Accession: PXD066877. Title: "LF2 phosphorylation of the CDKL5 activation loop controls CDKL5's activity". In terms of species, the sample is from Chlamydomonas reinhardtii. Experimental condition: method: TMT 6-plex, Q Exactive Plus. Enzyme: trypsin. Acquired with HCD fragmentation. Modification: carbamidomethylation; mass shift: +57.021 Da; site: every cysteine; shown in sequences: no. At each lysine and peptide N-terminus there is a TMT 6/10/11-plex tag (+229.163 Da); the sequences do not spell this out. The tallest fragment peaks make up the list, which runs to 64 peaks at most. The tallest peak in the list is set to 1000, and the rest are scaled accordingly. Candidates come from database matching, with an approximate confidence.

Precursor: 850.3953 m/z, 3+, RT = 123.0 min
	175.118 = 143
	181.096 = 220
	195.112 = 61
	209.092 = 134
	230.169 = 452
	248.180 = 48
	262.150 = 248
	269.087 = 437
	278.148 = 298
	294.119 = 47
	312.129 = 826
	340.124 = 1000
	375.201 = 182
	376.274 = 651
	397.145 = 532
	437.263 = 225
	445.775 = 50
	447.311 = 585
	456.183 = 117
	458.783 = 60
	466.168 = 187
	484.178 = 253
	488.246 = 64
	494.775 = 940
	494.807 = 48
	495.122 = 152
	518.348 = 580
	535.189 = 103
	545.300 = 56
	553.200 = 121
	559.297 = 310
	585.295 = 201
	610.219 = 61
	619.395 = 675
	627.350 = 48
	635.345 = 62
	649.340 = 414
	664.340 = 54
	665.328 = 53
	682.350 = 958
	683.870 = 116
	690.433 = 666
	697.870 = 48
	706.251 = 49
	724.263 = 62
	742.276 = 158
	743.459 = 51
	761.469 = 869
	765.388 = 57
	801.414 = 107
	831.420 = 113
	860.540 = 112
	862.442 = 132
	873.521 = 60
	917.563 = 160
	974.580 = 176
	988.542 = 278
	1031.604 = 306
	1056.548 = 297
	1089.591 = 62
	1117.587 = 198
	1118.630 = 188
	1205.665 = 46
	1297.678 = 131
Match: GKGGDDEPT[Phospho]PPPT[Phospho]PPPESR (firm)
Intensity explained: 33% | Backbone bonds with an ion: 8 of 18 | From protein: PF6 protein (CHLRE_10g434400v5, Q9ATK5) | Location: 1247-1265 | Taxon: Chlamydomonas reinhardtii | Precursor neutral mass: 2548.164 Da | Stretches of unproven order: G1-D5, P8-T13, P16-E17
Annotated peaks: [(175.118, "y1"), (230.169, "intact tag"), (262.150, "y2"), (437.263, "b5++"), (488.246, "y4"), (494.775, "b6++"), (559.297, "b7++"), (585.295, "y5"), (649.340, "b9-H3PO4++"), (664.340, "y6-H2O"), (665.328, "y6-NH3"), (682.350, "y6"), (697.870, "b10-H3PO4++"), (765.388, "y7-H3PO4"), (862.442, "y8-H3PO4"), (873.521, "b5"), (988.542, "b6"), (1056.548, "y10-H3PO4"), (1089.591, "a7"), (1117.587, "b7"), (1297.678, "b9-H3PO4")]